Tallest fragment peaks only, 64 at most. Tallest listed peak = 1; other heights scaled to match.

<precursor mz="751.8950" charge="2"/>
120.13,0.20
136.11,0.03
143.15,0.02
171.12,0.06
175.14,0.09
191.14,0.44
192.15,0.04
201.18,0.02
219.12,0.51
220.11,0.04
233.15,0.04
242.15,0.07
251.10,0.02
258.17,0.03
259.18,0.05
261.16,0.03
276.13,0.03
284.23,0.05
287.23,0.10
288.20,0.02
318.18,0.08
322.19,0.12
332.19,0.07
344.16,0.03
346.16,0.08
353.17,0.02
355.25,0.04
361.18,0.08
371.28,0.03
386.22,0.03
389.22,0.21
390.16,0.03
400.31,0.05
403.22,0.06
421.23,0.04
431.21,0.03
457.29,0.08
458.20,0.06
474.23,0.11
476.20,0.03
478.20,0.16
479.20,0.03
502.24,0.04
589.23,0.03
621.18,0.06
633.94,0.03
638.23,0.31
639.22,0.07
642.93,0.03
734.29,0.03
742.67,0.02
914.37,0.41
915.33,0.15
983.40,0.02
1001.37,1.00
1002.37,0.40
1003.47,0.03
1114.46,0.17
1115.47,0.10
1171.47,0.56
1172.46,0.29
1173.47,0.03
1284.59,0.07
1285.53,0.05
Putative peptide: AFLGLSYLC[Carbamidomethyl]GVFR
Certainty: 99%
Chemical formula: C71H107N17O17S | Calculated monoisotopic mass: 1501.7752 Da | Precursor mass error: +0.2 ppm | Intensity explained: 83% | Bonds covered: 10 of 12 | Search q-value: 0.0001 | Observed mass: 1501.775 Da | Order not shown by the fragments: A1-F2, Y7-L8
Identified fragments: 120.13: imm. F, 136.11: imm. Y, 175.14: y1, 191.14: a2, 201.18: b2-H2O, 219.12: b2, 322.19: y2, 332.19: b3, 361.18: a4, 371.28: b4-H2O, 389.22: b4, 390.16: b4 iso1, 403.22: y3-H2O, 421.23: y3, 474.23: a5, 478.20: y4, 479.20: y4 iso1, 502.24: b5, 589.23: b6, 621.18: y5-NH3, 638.23: y5, 639.22: y5 iso1, 642.93: y11^2, 914.37: y7, 915.33: y7 iso1, 983.40: y8-H2O, 1001.37: y8, 1002.37: y8 iso1, 1114.46: y9, 1115.47: y9 iso1, 1171.47: y10, 1172.46: y10 iso1, 1284.59: y11, 1285.53: y11 iso1

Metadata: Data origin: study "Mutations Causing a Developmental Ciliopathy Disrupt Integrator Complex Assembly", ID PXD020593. The study covers Drosophila melanogaster and Homo sapiens. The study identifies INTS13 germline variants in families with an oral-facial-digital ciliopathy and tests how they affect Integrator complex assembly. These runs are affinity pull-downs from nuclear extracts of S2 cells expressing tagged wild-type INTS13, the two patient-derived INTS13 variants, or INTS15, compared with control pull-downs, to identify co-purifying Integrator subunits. Sample conditions: strain: S2. Protein digestion was performed with trypsin. Measured on Orbitrap Fusion. Fragments were measured at unit resolution, so match them within 0.5 m/z.